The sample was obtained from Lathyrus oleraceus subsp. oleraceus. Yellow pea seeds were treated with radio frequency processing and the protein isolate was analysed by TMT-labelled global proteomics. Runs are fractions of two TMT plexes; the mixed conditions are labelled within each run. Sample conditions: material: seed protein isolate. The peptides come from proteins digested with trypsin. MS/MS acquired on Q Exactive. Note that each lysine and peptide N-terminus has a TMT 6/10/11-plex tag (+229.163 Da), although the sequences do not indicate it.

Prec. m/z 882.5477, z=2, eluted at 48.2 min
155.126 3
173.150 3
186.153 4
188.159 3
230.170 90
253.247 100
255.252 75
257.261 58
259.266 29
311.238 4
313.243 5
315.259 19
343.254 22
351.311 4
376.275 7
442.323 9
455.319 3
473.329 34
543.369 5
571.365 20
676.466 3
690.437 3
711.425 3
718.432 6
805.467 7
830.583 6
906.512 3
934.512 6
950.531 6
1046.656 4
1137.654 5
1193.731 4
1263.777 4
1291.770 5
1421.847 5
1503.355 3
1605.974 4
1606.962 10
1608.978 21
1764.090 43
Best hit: IVEFSEKPK - confident, 99%
Mods: only the fixed ones | Theoretical neutral mass: 1763.0802 Da | Share of listed intensity explained: 47% | Cleavages seen: 8 of 8
Assigned peaks: cleaved tag (230.17), p+ (1764.09), y2+ (473.33), b1+ (343.25), b3+ (571.37), a1+ (315.26), b2+ (442.32), y1+ (376.28), b5+ (805.47), y3+ (830.58), b6+ (934.51), b4+ (718.43), y8+ (1421.85), b7+ (1291.77), a3+ (543.37), y5+ (1046.66), a7+ (1263.78), y6+ (1193.73), y8++ (711.43), y2-H2O+ (455.32), a6+ (906.51), a4+ (690.44)